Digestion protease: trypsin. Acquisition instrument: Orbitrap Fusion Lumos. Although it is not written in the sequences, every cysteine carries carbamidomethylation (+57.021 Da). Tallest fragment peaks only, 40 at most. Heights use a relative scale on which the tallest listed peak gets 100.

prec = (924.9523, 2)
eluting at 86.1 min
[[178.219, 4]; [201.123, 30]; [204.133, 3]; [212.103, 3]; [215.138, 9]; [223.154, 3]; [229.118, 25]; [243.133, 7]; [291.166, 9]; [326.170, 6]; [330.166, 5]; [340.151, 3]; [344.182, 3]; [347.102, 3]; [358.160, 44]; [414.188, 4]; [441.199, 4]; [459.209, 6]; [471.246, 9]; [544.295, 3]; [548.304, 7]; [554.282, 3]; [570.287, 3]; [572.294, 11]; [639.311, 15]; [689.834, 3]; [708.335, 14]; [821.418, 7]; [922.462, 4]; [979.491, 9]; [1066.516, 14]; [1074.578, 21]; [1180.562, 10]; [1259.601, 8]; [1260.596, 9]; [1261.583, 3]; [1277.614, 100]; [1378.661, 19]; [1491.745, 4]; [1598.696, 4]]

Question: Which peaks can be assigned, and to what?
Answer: [(201.12, "a2"), (204.13, "y2"), (212.10, "internal PN"), (215.14, "internal LT"), (229.12, "b2"), (243.13, "internal LE"), (291.17, "y3"), (326.17, "internal ELT-18"), (330.17, "a3"), (340.15, "b3-18"), (344.18, "internal ELT"), (358.16, "b3"), (471.25, "b4"), (544.30, "a5"), (548.30, "y6"), (554.28, "b5-18"), (570.29, "internal PNSGTL"), (572.29, "b5"), (639.31, "y13^2"), (689.83, "y14^2"), (708.34, "y7"), (821.42, "y8"), (922.46, "y9"), (979.49, "y10"), (1066.52, "y11"), (1180.56, "y12"), (1259.60, "y13-18"), (1260.60, "y13-17"), (1277.61, "y13"), (1378.66, "y14"), (1491.75, "y15")]

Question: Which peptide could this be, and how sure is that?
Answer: DLELTPNSGTLCGSLSGK [high, 99%]

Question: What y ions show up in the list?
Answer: y2, y3, y6, y7, y8, y9, y10, y11, y12, y13, y14 and y15.

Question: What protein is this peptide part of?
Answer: MAGUK p55 subfamily member 2 (MPP2, Q14168), residues 323 to 340.

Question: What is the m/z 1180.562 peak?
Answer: The ion observed at m/z 1180.562 is y12. It represents the last 12 residues (NSGTLCGSLSGK), charge 1+.